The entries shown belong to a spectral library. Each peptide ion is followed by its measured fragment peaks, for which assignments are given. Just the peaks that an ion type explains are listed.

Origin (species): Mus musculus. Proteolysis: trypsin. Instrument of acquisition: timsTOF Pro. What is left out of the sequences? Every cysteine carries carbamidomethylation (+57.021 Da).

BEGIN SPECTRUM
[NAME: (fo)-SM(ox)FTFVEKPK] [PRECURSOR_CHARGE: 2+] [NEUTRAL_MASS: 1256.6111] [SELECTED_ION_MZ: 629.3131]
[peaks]
1) 245.06;117 [b2-H2O]
2) 263.07;108 [b2]
3) 346.14;56 [b3-CH4SO]
4) 348.19;50 [int. TFV]
5) 372.26;182 [y3]
6) 376.19;120 [int. FVE]
7) 410.14;216 [b3]
8) 447.19;163 [b4-CH4SO]
9) 477.23;122 [int. TFVE]
10) 483.19;93 [a4]
11) 493.17;289 [b4-H2O]
12) 501.31;193 [y4]
13) 511.19;323 [b4]
14) 600.37;715 [y5]
15) 640.24;275 [b5-H2O]
16) 729.44;98 [y6-H2O]
17) 747.44;999 [y6]
18) 848.49;982 [y7]
19) 995.56;735 [y8]
END SPECTRUM
Match probability: 85%
Could also be: S(fo)M(ox)FTFVEKPK (5%)

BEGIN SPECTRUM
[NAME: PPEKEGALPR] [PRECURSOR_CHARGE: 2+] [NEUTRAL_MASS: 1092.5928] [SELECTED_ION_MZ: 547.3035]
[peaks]
1) 484.24;13 [int. PEKE]
2) 490.27;11 [y9-NH3^2]
3) 513.31;49 [y5]
4) 642.35;78 [y6]
5) 770.45;94 [y7]
6) 822.43;16 [b8]
7) 881.48;10 [y8-H2O]
8) 899.49;79 [y8]
9) 996.55;307 [y9]
10) 1093.60;999 [prec]
END SPECTRUM
Match probability: 99%